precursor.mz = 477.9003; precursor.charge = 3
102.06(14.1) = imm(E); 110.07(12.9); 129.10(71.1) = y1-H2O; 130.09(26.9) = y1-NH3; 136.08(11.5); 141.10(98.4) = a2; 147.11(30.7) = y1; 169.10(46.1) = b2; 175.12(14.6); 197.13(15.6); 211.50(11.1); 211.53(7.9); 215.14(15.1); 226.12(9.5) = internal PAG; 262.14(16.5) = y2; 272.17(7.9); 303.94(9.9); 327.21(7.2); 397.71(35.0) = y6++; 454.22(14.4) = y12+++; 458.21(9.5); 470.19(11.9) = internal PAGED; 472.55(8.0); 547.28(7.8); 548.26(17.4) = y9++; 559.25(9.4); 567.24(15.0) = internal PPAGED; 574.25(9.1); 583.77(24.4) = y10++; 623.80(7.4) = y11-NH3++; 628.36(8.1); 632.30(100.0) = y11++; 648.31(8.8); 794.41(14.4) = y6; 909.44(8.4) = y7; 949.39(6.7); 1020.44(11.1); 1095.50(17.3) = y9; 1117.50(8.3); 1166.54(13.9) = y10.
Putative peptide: APPAGEDTRQFDK 99%
PTMs: none
Molecular formula: C61H94N18O22
Theoretical neutral mass: 1430.6790 Da
Precursor error: +0.0 ppm
Share of listed intensity explained: 75%
Bond coverage: 8 of 12
Protein's organism: Mus musculus
Observed mass: 1430.679 Da
Residues the ladder does not order: G5-E6, T8-F11

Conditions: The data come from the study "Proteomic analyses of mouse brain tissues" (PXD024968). Derived from Mus musculus. Cleaved with trypsin. Which instrument and fragmentation? Q Exactive HF and HCD.